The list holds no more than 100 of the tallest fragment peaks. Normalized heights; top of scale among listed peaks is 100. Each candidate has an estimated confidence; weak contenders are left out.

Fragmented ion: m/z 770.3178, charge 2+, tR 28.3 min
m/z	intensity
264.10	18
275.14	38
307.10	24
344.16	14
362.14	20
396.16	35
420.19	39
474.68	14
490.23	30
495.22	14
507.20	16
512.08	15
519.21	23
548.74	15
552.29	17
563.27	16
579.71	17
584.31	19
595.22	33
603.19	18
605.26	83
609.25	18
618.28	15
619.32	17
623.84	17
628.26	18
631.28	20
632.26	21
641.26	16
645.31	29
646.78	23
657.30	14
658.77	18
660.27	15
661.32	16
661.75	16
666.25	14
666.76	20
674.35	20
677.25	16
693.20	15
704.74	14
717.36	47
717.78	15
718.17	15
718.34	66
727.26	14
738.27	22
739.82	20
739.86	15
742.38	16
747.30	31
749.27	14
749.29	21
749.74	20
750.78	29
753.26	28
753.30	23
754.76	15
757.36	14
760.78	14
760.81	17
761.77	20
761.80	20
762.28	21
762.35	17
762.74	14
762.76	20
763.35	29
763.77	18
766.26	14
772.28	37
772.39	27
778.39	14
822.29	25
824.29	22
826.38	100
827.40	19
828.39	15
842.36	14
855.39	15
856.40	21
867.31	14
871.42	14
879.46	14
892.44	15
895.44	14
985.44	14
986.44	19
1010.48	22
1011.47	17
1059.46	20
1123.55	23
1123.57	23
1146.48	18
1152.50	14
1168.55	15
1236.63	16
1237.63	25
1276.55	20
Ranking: unassigned

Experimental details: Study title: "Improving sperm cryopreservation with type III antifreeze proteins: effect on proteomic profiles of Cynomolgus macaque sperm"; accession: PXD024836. Sample conditions: organism: Macaca fascicularis; material: sperm. Digestion enzyme: trypsin. Source instrument: timsTOF Pro.